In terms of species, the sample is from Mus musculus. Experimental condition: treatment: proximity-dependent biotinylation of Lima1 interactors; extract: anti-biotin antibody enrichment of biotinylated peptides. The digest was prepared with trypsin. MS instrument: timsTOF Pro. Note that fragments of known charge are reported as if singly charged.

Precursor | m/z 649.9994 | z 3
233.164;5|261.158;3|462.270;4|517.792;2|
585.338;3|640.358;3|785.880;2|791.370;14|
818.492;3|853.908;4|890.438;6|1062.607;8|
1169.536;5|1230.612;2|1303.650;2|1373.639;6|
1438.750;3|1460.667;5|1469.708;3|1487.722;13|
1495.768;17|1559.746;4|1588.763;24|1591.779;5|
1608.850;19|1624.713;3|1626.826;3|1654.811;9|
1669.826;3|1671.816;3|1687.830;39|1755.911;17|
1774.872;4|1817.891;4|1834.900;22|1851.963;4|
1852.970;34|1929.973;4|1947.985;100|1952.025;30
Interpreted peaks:
462.270	y4
1487.722	y13
1588.763	y14 +T
1687.830	y15 +V
1834.900	y16 +F
261.158	b2 +LF
1373.639	b12
1654.811	b15 +IPA
785.880	y14-H2O²⁺
1669.826	y15-H2O
233.164	a2
1626.826	a15
1947.985	p
ID: LFVTGLFSLNQDIPAFK with a calcium ion in place of two protons (+37.947 Da); the site is not settled (prob. 0.30)
Measured neutral mass: 1946.976 Da